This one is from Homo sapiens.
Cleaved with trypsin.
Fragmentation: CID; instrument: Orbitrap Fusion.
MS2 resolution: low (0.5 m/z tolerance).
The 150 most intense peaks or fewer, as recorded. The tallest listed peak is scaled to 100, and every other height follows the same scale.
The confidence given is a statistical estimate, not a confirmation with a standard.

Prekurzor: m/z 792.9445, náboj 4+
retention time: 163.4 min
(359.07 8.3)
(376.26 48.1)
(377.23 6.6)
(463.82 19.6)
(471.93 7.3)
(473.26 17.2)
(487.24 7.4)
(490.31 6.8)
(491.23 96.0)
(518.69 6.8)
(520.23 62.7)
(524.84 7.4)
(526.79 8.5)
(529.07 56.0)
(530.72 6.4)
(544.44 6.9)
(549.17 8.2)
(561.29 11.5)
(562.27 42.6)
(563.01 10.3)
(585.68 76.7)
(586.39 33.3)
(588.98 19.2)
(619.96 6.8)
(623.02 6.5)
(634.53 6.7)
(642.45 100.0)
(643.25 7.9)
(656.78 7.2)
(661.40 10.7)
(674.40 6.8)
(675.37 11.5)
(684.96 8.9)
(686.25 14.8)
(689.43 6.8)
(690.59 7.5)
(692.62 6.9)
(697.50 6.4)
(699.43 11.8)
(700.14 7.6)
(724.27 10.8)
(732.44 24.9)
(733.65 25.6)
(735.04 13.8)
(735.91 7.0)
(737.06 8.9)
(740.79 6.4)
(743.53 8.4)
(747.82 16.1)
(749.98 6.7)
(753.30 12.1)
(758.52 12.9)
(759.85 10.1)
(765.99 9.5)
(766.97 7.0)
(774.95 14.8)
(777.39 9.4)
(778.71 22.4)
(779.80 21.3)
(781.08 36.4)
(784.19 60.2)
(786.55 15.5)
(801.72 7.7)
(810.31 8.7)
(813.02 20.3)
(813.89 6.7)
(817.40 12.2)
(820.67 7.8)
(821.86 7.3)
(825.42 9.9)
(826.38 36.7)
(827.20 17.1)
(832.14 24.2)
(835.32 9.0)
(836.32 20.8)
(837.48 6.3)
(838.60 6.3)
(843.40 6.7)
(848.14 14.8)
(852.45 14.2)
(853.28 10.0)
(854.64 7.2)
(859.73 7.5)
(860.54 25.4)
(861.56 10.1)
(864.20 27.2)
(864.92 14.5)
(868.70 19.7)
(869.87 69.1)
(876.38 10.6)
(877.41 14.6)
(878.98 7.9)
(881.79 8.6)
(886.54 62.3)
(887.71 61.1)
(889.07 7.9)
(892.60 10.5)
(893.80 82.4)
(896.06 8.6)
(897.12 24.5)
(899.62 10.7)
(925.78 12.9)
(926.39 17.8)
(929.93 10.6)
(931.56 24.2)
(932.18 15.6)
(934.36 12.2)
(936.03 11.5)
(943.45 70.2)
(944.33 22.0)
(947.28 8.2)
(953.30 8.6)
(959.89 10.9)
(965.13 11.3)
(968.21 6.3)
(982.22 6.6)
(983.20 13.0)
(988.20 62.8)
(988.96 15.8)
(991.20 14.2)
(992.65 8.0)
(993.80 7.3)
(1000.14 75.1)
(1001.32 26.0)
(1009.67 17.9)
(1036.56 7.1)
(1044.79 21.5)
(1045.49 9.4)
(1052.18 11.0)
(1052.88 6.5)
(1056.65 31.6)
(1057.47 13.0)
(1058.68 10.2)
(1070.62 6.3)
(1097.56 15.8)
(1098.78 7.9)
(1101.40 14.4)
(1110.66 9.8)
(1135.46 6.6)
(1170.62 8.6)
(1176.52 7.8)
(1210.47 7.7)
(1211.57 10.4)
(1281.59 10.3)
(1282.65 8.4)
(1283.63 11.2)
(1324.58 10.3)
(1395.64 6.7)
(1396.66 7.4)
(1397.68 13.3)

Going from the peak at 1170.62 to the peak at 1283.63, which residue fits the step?
The gap amounts to 113.01; the matching residue is leucine or isoleucine (L/I) at residue mass 113.08.

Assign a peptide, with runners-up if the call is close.
(tmt)-EENIQTLLINPNIATVQTSQGLADK(tmt) - 99%

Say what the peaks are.
376.26 (y1); 377.23 (y1 isotope); 491.23 (y2); 524.84 (y8++); 562.27 (y3); 588.98 (y9++); 675.37 (y4); 732.44 (y5); 781.08 (y13++); 825.42 (b5-H2O); 826.38 (b5-NH3); 827.20 (b5-NH3 isotope); 843.40 (b5); 860.54 (y6); 886.54 (y15++); 897.12 (b14++); 943.45 (y16++); 988.20 (b16-H2O++); 1000.14 (y17++); 1056.65 (y18++); 1170.62 (b8); 1283.63 (b9)

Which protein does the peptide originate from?
Multifunctional protein CAD (CAD, P27708), residues 425 to 449.

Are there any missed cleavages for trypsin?
No missed cleavages.